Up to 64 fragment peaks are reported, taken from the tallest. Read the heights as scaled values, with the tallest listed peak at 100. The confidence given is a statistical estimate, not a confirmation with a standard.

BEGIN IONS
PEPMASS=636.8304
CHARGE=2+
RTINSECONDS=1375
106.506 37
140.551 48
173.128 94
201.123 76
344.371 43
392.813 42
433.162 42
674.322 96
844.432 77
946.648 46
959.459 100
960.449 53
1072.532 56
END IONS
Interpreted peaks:
m/z 959.459: y8
m/z 674.322: y5
m/z 173.128: a2
m/z 844.432: y7
m/z 201.123: b2
m/z 1072.532: y9
Peptide call: SLLDGLNEQQR
Certainty: fairly high, 90%
PTMs: none
Elemental formula: C52H89N17O20
Monoisotopic mass: 1271.6470 Da
Error: -0.6 ppm
Matched intensity: 61%
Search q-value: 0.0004

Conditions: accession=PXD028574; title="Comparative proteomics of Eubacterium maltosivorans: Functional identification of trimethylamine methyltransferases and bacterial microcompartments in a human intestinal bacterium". Organism(s): Eubacterium maltosivorans. Sample conditions: material: cells; medium: basal medium with 2.5 g/L peptone and 2.5 g/L yeast extract; time: late exponential phase. The digesting enzyme was trypsin. Mass spectrometer Orbitrap Exploris 480, fragmentation HCD.